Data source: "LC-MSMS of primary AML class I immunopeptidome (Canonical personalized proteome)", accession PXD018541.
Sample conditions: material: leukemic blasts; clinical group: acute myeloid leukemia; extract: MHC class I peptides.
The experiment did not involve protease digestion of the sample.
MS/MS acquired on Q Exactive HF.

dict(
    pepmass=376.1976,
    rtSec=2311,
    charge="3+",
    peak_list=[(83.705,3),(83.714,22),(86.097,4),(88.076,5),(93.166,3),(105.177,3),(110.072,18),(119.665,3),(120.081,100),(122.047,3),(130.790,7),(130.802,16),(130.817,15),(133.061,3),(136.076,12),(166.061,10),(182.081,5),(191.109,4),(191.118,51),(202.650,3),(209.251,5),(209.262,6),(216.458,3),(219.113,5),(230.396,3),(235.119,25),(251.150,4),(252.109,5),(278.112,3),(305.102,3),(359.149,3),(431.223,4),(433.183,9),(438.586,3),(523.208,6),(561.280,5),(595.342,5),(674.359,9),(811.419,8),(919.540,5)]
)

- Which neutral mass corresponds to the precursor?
  It is 1125.571 Da, since (m/z − 1.00728) × 3 gives that value.

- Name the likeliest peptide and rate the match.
  * AFPHIKHNY [99%]

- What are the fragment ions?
  182.08 (y1) | 433.18 (y3) | 561.28 (y4) | 674.36 (y5) | 811.42 (y6) | 219.11 (b2) | 278.11 (y2-18) | 191.12 (a2) | 235.12 (int(PH)) | 251.15 (int(HI)) | 252.11 (int(HN)) | 86.10 (imm(L/I)) | 110.07 (imm(H)) | 120.08 (imm(F)) | 136.08 (imm(Y))